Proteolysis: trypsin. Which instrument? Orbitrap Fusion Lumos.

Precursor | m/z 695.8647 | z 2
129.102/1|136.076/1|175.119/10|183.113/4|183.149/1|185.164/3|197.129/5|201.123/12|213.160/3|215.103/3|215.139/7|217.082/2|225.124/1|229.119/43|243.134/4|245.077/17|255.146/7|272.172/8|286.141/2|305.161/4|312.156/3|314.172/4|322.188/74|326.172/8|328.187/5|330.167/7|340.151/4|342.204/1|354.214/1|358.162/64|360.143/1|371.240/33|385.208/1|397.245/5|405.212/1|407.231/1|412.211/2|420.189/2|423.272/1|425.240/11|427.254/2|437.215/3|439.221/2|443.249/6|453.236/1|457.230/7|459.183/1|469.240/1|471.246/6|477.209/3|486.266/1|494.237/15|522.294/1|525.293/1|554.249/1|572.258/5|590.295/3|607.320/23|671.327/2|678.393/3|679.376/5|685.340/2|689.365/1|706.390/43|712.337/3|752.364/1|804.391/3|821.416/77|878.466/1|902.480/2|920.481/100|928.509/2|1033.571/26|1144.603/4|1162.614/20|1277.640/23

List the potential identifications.
- IDEIVDVLGDFR (0.99)

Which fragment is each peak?
y1 = 175.119; y2 = 322.188; y3 = 437.215; y4 = 494.237; y5 = 607.320; y6 = 706.390; y7 = 821.416; y8 = 920.481; y9 = 1033.571; y10 = 1162.614; y11 = 1277.640; b2 = 229.119; b3 = 358.162; b4 = 471.246; b6 = 685.340; y2-NH3 = 305.161; y3-NH3 = 420.189; y4-NH3 = 477.209; y5-NH3 = 590.295; y6-NH3 = 689.365; y7-NH3 = 804.391; y8-H2O = 902.480; y10-H2O = 1144.603; b3-H2O = 340.151; b4-H2O = 453.236; a2 = 201.123; a3 = 330.167; a4 = 443.249; int. IV-CO = 185.164; int. IV = 213.160; int. VD = 215.103; int. EI-CO = 215.139; int. DE-CO = 217.082; int. EI-H2O = 225.124; int. EI = 243.134; int. DE = 245.077; int. LGD = 286.141; int. VDV = 314.172; int. IVD = 328.187; int. EIV = 342.204; int. DVLG = 385.208; int. IVDV = 427.254; int. DEIV = 457.230

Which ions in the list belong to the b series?
b2, b3, b4 and b6.

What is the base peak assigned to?
The annotation at m/z 920.481 is y8, which stands for the last 8 residues (VDVLGDFR), charge 1+.